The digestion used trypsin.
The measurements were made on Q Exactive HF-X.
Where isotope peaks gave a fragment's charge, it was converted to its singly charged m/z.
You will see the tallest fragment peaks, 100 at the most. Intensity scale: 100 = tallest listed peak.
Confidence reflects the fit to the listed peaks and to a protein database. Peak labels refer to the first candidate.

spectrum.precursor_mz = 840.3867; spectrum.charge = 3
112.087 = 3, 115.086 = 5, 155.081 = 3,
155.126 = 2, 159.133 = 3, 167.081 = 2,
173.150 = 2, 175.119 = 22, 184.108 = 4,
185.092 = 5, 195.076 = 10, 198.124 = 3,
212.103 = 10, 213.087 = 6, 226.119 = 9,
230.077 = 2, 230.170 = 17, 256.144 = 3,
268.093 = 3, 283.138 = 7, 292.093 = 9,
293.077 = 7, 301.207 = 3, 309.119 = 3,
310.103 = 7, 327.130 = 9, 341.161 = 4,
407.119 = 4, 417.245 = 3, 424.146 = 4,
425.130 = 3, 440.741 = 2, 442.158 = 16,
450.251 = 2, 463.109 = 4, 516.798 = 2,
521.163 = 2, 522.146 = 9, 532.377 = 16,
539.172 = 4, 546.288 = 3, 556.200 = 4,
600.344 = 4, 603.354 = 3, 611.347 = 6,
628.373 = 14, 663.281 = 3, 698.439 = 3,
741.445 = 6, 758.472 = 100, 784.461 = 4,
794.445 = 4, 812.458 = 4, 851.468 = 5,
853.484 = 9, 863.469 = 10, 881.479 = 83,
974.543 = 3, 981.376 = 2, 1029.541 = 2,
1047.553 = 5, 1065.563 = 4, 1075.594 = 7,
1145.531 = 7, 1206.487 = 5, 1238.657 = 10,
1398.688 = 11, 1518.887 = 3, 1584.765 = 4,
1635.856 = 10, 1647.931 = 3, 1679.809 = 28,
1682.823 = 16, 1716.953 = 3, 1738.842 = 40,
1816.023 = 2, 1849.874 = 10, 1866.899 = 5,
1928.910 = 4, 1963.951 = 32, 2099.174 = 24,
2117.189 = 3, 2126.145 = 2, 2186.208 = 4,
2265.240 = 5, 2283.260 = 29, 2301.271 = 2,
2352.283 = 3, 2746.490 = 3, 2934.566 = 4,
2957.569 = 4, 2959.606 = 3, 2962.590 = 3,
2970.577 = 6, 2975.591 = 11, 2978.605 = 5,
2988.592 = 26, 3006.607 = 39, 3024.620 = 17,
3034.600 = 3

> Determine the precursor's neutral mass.
The m/z less the proton mass (1.00728), all multiplied by 3, is 2518.138 Da.

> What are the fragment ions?
y1 +R at 175.12 | y2 +K(tmt) at 532.38 | y4 +PE at 758.47 | y6 +TD at 974.54 | y7 +T at 1075.59 | y8 +Y at 1238.66 | y9 +C(cam) at 1398.69 | y10 +W at 1584.77 | y12 +GP at 1738.84 | y13 +Q at 1866.90 | y14 +P at 1963.95 | b2 +NP at 212.10 | b3 +D at 327.13 | b5 +ND at 556.20 | y4-17 at 741.45 | y13-17 at 1849.87 | y17-18^2+ at 1145.53 | b2-17 at 195.08 | b3-18 at 309.12 | b3-17 at 310.10 | b4-17 at 424.15 | b5-17 at 539.17 | a2 at 184.11 | PQG internal at 283.14 | GPW internal at 341.16 | PDND internal at 442.16 | imm R-17 at 112.09 | whole tag at 230.17

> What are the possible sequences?
NPDNDPQGPWC(cam)YTTDPEK(tmt)R
Probability: 95%

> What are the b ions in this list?
b2, b3 and b5.

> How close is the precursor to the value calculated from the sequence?
Taking 840.3868 as the calculated m/z, the error equals -0.1 ppm.

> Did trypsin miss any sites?
n = 1; after K18.

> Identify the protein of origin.
Plasminogen (PLG, P00747), residues 154 to 172.